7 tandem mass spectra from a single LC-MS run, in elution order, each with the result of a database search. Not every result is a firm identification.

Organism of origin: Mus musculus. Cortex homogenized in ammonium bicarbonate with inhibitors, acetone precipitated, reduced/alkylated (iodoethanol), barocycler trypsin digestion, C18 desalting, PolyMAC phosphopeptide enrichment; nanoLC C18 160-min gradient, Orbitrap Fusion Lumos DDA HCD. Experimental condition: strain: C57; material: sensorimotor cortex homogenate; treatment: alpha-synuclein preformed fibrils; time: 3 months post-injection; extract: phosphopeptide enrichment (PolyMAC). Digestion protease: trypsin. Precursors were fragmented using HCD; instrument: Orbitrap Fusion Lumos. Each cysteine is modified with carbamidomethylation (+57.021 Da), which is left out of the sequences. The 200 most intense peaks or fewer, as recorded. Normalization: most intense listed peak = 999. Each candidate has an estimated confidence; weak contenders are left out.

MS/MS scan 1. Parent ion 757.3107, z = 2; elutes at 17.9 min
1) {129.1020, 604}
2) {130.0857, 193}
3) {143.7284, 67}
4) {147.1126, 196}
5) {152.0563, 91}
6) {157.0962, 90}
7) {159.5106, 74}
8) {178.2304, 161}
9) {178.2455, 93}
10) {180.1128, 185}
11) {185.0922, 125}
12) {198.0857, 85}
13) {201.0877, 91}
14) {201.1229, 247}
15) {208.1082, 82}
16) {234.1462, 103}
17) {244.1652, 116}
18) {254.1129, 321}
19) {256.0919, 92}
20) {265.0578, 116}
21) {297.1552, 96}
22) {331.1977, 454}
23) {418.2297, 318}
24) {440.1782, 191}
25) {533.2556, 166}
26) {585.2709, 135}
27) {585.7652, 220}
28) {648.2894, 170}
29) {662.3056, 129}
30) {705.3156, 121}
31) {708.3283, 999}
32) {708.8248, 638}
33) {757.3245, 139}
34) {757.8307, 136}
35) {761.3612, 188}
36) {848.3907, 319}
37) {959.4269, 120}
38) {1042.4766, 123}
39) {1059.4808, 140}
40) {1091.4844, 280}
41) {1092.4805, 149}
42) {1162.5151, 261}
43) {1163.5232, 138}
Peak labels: 129.1020 [y1-H2O], 130.0857 [y1-NH3], 147.1126 [y1], 157.0962 [a2], 185.0922 [b2], 201.1229 [int(SL)], 234.1462 [y2], 254.1129 [b3-H3PO4], 265.0578 [int(PS[+79.9663])], 331.1977 [y3], 418.2297 [y4], 440.1782 [b5-H3PO4], 533.2556 [y5], 648.2894 [y6], 761.3612 [y7], 848.3907 [y8], 959.4269 [y9-NH3], 1091.4844 [y10], 1092.4805 [y10 M+1], 1162.5151 [y11], 1163.5232 [y11 M+1]
Call: SPS[+79.9663]ADQSLDDSPSK
Confidence in the match: uncertain
Could also be: S[+79.9663]PSADQSLDDSPSK, uncertain
The peaks do not settle the modification site.

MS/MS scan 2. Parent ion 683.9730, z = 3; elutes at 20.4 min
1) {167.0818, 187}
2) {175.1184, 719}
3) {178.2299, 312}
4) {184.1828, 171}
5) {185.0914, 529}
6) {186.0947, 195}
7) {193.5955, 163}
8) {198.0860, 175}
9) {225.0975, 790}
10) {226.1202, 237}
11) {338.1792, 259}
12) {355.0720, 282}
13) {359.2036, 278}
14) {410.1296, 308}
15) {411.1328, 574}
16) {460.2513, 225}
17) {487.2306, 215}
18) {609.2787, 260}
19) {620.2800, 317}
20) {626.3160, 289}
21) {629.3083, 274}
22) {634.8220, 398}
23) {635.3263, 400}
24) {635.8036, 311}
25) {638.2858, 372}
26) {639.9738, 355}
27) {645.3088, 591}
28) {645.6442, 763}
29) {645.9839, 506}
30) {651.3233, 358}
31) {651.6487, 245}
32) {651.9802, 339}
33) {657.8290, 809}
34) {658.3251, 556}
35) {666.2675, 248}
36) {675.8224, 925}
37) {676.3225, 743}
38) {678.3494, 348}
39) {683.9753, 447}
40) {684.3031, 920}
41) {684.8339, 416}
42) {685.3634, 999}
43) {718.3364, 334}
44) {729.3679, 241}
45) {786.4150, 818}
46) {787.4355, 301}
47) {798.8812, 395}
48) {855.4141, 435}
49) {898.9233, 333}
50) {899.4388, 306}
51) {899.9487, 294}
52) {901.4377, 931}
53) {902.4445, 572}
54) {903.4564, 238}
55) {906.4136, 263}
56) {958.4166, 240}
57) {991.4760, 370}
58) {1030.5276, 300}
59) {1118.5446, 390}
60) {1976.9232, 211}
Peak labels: 175.1184 [y1], 225.0975 [b2], 338.1792 [b3], 359.2036 [y3], 460.2513 [y4], 609.2787 [y17³⁺], 638.2858 [b7-H3PO4], 651.3233 [precursor-H3PO4³⁺], 657.8290 [y12²⁺], 658.3251 [y12²⁺ M+1], 683.9753 [precursor³⁺], 786.4150 [y7], 901.4377 [y8], 902.4445 [y8 M+1]
Call: HSLSGSS[+79.9663]PGMKDTPQTPSR
Confidence in the match: uncertain
Could also be: HSLS[+79.9663]GSSPGMKDTPQTPSR, outside chance; HSLSGS[+79.9663]SPGMKDTPQTPSR, outside chance
The peaks do not settle the modification site.

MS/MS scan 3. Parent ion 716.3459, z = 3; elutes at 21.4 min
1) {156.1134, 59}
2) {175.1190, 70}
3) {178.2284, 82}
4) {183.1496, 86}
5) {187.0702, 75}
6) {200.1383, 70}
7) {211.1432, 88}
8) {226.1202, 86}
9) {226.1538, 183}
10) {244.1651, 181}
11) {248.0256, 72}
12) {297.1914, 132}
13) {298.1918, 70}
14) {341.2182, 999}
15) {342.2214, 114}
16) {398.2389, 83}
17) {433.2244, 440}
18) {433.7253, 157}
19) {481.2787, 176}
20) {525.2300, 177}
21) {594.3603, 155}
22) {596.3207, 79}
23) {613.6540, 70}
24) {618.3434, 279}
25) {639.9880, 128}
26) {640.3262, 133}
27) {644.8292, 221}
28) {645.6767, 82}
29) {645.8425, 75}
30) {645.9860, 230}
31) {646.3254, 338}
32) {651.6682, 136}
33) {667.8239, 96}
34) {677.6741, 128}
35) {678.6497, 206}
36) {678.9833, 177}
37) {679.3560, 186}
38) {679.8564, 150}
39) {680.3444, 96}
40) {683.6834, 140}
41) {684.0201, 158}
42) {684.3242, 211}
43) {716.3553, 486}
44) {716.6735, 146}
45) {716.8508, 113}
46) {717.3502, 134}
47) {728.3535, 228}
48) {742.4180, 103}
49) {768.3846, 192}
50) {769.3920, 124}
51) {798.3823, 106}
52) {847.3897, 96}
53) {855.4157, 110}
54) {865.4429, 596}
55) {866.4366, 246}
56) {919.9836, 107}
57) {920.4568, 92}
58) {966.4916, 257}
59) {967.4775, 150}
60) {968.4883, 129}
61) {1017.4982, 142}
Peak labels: 183.1496 [a2], 187.0702 [int(GE)], 200.1383 [int(AK)], 211.1432 [b2], 226.1538 [y2-H2O], 244.1651 [y2], 297.1914 [int(PAK)], 341.2182 [y3], 342.2214 [y3 M+1], 398.2389 [int(PAKT)], 433.2244 [y9²⁺], 433.7253 [y9²⁺ M+1], 525.2300 [int(PPGSGE)], 594.3603 [b6-H3PO4], 596.3207 [y12²⁺], 678.6497 [y19³⁺], 678.9833 [y19³⁺ M+1], 679.3560 [y14-H3PO4²⁺], 679.8564 [y14-H3PO4²⁺ M+1], 683.6834 [precursor-H3PO4³⁺], 684.0201 [precursor-H3PO4³⁺ M+1], 728.3535 [y14²⁺], 768.3846 [y8], 769.3920 [y8 M+1], 865.4429 [y9], 966.4916 [y10]
Call: IPAKTT[+79.9663]PS[+79.9663]PKTPPGSGEPPK
Confidence in the match: favoured
Could also be: IPAKT[+79.9663]TPS[+79.9663]PKTPPGSGEPPK, outside chance
The peaks do not settle the modification site.

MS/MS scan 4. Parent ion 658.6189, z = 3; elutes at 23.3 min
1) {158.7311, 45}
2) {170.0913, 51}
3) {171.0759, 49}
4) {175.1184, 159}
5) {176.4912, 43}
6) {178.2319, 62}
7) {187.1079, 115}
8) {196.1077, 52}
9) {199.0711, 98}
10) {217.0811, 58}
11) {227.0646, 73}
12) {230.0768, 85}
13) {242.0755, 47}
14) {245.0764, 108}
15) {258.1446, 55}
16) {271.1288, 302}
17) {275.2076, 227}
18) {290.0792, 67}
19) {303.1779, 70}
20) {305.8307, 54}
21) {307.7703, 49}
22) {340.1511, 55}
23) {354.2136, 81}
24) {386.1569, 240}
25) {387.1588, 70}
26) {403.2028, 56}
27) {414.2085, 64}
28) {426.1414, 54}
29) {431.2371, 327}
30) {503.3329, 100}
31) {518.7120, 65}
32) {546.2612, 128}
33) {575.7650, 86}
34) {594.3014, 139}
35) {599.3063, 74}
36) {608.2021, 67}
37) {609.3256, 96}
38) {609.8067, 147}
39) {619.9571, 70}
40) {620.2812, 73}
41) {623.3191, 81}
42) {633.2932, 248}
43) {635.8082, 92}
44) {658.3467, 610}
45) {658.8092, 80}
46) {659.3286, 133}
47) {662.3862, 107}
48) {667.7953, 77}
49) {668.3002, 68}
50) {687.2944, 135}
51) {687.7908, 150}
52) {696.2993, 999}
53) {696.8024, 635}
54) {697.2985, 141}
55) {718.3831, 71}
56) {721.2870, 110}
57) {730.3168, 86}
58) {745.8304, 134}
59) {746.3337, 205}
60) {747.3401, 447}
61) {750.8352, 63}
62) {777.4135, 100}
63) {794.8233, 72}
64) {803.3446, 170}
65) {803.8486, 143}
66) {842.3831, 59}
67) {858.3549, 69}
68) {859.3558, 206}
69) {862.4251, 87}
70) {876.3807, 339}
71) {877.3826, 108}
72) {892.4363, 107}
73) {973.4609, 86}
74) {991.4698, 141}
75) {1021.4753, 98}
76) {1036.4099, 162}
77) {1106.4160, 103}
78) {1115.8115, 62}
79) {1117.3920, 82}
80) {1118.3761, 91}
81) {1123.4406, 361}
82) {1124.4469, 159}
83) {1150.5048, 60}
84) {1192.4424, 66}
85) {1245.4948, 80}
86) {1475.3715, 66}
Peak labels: 175.1184 [y1], 199.0711 [b2-NH3], 303.1779 [y3], 414.2085 [y4-NH3], 431.2371 [y4], 518.7120 [y9²⁺], 546.2612 [y5], 608.2021 [b5-NH3], 633.2932 [y6], 721.2870 [b6-NH3], 730.3168 [y7-NH3], 747.3401 [y7], 859.3558 [y8-NH3], 876.3807 [y8], 877.3826 [y8 M+1], 1036.4099 [y9], 1106.4160 [y10-NH3], 1123.4406 [y10], 1124.4469 [y10 M+1]
Call: QSS[+79.9663]KNLLSCENSDQGAR
Confidence in the match: probable
Could also be: QS[+79.9663]SKNLLSCENSDQGAR, outside chance
The peaks do not settle the modification site.

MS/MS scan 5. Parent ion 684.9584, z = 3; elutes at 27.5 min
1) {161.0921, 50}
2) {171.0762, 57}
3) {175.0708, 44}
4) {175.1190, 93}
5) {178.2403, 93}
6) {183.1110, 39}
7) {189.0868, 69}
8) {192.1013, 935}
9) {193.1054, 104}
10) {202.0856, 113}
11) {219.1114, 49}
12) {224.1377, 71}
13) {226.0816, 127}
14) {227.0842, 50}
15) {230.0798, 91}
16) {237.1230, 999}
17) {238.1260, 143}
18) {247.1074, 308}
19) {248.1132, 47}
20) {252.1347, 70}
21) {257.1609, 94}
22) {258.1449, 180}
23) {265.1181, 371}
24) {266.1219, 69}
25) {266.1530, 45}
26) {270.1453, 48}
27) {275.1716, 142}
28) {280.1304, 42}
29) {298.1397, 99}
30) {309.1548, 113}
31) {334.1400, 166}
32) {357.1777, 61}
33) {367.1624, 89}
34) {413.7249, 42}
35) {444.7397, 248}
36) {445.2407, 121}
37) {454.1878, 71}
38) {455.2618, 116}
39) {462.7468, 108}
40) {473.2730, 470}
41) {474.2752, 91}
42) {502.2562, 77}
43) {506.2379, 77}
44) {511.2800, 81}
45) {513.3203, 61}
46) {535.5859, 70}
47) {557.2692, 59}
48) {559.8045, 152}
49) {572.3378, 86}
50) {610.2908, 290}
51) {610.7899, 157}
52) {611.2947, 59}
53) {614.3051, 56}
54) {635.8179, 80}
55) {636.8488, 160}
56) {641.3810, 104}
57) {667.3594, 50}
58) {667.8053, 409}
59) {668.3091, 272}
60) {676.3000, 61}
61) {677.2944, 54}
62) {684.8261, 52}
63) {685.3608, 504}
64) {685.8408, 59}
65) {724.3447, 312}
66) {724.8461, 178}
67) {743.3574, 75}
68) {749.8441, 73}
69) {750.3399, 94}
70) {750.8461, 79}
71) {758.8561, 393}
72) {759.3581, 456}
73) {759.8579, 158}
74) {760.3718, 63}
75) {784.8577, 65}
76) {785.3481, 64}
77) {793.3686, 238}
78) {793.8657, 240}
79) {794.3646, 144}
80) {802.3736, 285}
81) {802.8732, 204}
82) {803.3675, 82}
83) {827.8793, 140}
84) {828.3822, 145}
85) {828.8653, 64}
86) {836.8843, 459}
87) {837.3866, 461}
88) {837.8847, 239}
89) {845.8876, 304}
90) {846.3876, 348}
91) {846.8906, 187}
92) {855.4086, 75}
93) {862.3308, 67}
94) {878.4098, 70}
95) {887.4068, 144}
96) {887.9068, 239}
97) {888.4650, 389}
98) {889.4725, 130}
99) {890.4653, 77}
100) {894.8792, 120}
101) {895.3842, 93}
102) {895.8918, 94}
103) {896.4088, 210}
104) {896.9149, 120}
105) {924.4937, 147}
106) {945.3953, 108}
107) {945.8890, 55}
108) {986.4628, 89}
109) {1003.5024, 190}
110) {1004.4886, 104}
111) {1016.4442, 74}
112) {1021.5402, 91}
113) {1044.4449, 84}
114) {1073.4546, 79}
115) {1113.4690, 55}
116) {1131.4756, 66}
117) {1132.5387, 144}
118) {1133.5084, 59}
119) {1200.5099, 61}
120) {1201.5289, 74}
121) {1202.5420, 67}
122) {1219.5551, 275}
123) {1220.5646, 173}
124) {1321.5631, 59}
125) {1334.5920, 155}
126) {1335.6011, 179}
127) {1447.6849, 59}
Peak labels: 161.0921 [int(TS-CO)], 171.0762 [int(TS-H2O)], 175.0708 [int(SS)], 189.0868 [int(TS)], 237.1230 [a2], 238.1260 [a2 M+1], 247.1074 [b2-H2O], 248.1132 [b2-H2O M+1], 257.1609 [y2-H2O], 258.1449 [y2-NH3], 265.1181 [b2], 266.1219 [b2 M+1], 275.1716 [y2], 334.1400 [b3-H2O], 444.7397 [y7²⁺], 445.2407 [y7²⁺ M+1], 455.2618 [y4-H2O], 473.2730 [y4], 474.2752 [y4 M+1], 502.2562 [y8²⁺], 572.3378 [y5], 610.2908 [y10²⁺], 610.7899 [y10²⁺ M+1], 611.2947 [y10²⁺ M+2], 667.8053 [y11²⁺], 668.3091 [y11²⁺ M+1], 724.3447 [y12²⁺], 724.8461 [y12²⁺ M+1], 758.8561 [y13-H3PO4²⁺], 759.3581 [y13-H3PO4²⁺ M+1], 759.8579 [y13-H3PO4²⁺ M+2], 802.3736 [y14-H3PO4²⁺], 802.8732 [y14-H3PO4²⁺ M+1], 803.3675 [y14-H3PO4²⁺ M+2], 845.8876 [y15-H3PO4²⁺], 846.3876 [y15-H3PO4²⁺ M+1], 846.8906 [y15-H3PO4²⁺ M+2], 888.4650 [y7], 889.4725 [y7 M+1], 894.8792 [y15²⁺], 895.3842 [y15²⁺ M+1], 895.8918 [y15²⁺ M+2], 896.4088 [y16-H3PO4²⁺], 896.9149 [y16-H3PO4²⁺ M+1], 945.3953 [y16²⁺], 945.8890 [y16²⁺ M+1], 986.4628 [y8-NH3], 1003.5024 [y8], 1132.5387 [y9], 1219.5551 [y10], 1220.5646 [y10 M+1], 1334.5920 [y11], 1335.6011 [y11 M+1], 1447.6849 [y12]
Call: YTSSS[+79.9663]LDSEDCRVPTQK
Confidence in the match: probable
Could also be: YTSS[+79.9663]SLDSEDCRVPTQK, outside chance
The peaks do not settle the modification site.

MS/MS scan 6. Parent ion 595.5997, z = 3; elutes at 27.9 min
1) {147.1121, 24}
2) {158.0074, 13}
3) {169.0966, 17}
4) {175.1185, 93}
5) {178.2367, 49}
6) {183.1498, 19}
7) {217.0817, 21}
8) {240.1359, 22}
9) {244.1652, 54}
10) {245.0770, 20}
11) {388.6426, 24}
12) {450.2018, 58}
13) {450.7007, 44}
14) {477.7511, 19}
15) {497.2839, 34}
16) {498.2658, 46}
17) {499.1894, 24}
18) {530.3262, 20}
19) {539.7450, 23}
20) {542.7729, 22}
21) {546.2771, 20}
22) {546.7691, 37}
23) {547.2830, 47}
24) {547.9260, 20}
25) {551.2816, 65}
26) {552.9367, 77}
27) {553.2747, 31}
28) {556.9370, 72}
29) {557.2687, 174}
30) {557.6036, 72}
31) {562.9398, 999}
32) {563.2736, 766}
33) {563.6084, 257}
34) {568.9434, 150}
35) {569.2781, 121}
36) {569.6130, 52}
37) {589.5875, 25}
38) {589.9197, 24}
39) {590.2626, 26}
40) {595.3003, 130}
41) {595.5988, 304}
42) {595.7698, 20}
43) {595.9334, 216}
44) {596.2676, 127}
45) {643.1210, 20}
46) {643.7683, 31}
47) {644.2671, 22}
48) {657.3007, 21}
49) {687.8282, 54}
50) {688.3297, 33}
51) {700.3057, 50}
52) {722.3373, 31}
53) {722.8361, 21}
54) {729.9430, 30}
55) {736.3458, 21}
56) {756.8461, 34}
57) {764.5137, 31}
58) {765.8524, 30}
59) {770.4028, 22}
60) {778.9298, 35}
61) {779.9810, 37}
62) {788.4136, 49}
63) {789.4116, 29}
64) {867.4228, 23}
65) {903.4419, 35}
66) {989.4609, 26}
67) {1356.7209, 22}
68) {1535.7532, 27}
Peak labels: 175.1185 [y1], 217.0817 [int(ED-CO)], 245.0770 [int(ED)], 450.2018 [b8-H3PO4²⁺], 450.7007 [b8-H3PO4²⁺ M+1], 499.1894 [b8²⁺], 530.3262 [y4], 562.9398 [precursor-H3PO4³⁺], 563.2736 [precursor-H3PO4³⁺ M+1], 563.6084 [precursor-H3PO4³⁺ M+2], 595.5988 [precursor³⁺], 595.9334 [precursor³⁺ M+1], 596.2676 [precursor³⁺ M+2], 643.7683 [b11-H3PO4²⁺], 644.2671 [b11-H3PO4²⁺ M+1], 687.8282 [y11²⁺], 688.3297 [y11²⁺ M+1], 700.3057 [b12-H3PO4²⁺], 722.3373 [y12-H3PO4²⁺], 722.8361 [y12-H3PO4²⁺ M+1], 756.8461 [b13-H3PO4²⁺], 765.8524 [y13-H3PO4²⁺], 770.4028 [y6-H2O], 788.4136 [y6], 789.4116 [y6 M+1], 903.4419 [y7]
Call: RSS[+79.9663]GREEDEEELLR
Confidence in the match: probable
Could also be: RS[+79.9663]SGREEDEEELLR, outside chance
The peaks do not settle the modification site.

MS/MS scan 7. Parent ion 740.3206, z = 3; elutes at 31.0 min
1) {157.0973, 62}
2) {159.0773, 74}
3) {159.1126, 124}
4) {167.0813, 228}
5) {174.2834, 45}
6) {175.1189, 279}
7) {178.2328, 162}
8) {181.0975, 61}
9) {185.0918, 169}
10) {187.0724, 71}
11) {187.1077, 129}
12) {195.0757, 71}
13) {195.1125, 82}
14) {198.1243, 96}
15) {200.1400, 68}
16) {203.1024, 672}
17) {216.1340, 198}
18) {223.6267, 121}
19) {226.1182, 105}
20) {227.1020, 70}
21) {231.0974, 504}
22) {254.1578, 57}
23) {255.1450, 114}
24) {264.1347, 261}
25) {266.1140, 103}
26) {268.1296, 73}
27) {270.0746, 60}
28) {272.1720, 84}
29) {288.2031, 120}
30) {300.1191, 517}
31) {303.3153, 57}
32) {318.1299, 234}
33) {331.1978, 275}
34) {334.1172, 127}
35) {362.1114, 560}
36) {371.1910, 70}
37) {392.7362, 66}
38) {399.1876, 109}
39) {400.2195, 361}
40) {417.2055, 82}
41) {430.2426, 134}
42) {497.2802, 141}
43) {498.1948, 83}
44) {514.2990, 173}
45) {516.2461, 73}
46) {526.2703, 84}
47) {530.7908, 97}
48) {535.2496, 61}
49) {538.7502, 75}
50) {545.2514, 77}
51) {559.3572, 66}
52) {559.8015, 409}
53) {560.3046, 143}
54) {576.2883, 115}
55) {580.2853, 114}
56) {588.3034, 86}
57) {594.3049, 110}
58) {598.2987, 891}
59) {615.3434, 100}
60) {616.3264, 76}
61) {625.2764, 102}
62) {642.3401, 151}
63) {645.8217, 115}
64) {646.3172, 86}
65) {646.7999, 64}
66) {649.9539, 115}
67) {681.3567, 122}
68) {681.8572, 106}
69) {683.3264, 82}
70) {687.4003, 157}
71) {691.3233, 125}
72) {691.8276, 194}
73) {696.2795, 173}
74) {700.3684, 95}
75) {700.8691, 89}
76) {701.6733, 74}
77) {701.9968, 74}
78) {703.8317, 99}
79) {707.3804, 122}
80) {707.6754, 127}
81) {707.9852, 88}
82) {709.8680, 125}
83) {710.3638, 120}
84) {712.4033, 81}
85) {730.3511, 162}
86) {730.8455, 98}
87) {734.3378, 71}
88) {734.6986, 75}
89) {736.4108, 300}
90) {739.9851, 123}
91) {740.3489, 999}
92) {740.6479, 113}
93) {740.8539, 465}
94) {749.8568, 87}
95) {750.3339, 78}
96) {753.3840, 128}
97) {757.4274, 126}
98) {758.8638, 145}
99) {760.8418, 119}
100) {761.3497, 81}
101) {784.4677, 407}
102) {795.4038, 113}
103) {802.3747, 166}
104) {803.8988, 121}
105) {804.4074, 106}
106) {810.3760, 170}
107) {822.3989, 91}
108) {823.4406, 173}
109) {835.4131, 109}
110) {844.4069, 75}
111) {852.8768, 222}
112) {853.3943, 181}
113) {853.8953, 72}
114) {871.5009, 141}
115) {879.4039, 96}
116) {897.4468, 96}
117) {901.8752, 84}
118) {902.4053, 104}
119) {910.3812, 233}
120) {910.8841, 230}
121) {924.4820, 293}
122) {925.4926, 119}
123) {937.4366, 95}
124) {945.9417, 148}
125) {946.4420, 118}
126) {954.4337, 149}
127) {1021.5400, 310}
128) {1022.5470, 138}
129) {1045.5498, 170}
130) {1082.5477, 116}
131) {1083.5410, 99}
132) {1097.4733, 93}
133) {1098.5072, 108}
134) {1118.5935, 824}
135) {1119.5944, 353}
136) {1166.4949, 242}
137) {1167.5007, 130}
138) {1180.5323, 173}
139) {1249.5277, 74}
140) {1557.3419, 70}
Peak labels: 157.0973 [y3-H2O²⁺], 203.1024 [a2], 216.1340 [y2-H2O], 231.0974 [b2], 300.1191 [b3-H2O], 318.1299 [b3], 331.1978 [y3], 399.1876 [b4-H2O], 400.2195 [y4-H3PO4], 417.2055 [b4], 498.1948 [y4], 615.3434 [y6-H3PO4], 625.2764 [y12-H3PO4²⁺], 707.6754 [precursor-H3PO4³⁺], 712.4033 [y7-H3PO4], 730.3511 [y14-H3PO4²⁺], 758.8638 [y15-H3PO4²⁺], 802.3747 [y16-H3PO4²⁺], 810.3760 [y7], 852.8768 [b17-NH3²⁺], 879.4039 [y8-H2O], 901.8752 [y17²⁺], 945.9417 [y19-H3PO4²⁺], 946.4420 [y19-H3PO4²⁺ M+1], 954.4337 [y9], 1082.5477 [y11-H3PO4], 1180.5323 [y11], 1249.5277 [y12-H3PO4]
Call: TESVTSGPLS[+79.9663]PEGSPSKS[+79.9663]PSK
Confidence in the match: probable
Could also be: TESVTSGPLS[+79.9663]PEGSPSKSPS[+79.9663]K, outside chance
The peaks do not settle the modification site.